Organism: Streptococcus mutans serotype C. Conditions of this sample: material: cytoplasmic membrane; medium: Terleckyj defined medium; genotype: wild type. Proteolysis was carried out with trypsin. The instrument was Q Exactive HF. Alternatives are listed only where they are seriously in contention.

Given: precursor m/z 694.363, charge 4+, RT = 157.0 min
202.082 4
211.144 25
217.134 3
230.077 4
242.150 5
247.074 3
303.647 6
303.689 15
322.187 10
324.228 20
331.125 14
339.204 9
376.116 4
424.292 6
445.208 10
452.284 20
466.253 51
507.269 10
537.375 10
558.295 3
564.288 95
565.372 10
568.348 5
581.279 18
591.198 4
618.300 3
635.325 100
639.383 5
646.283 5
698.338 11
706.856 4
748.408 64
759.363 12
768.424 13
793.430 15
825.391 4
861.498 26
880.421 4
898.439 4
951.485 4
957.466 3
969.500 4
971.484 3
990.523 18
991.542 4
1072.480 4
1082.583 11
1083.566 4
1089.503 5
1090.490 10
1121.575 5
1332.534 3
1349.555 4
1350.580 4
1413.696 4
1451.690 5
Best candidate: AGIPILPFAESNITNDMEIIAGNAFR
Match probability: 99%
Formula: C124H196N32O38S; Calculated mass: 2773.4109 Da; Share of listed intensity explained: 68%; Bond coverage: 13 of 25; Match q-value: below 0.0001; From protein: UDP-N-acetylmuramate--L-alanine ligase (murC, Q8DSP4); Position in protein: 56-81; Species: Streptococcus mutans; Measured neutral mass: 2773.423 Da
Explained peaks: internal SN = 202.08 | internal IP = 211.14 | internal ND = 230.08 | b(3) = 242.15 | internal DM = 247.07 | y(2) = 322.19 | internal IPI = 324.23 | internal ESN = 331.13 | b(4) = 339.20 | internal DME = 376.12 | a(5) = 424.29 | internal PFAE = 445.21 | b(5) = 452.28 | y(4) = 507.27 | a(6) = 537.38 | y(5) = 564.29 | b(6) = 565.37 | internal PILPF = 568.35 | y(6)-NH3 = 618.30 | y(6) = 635.33 | internal PILPFA = 639.38 | internal PFAESN = 646.28 | y(7) = 748.41 | y(8) = 861.50 | y(9) = 990.52 | y(10) = 1121.58 | y(13) = 1451.69
Likely co-fragmented peptide: ALHDNFSIKEGLMTTIHAYTGDQMVLDGPHR, 5+, precursor 694.34. Ions: y(4) = 466.25 | y(5) = 581.28 | y(7) = 793.43 | b(8) = 898.44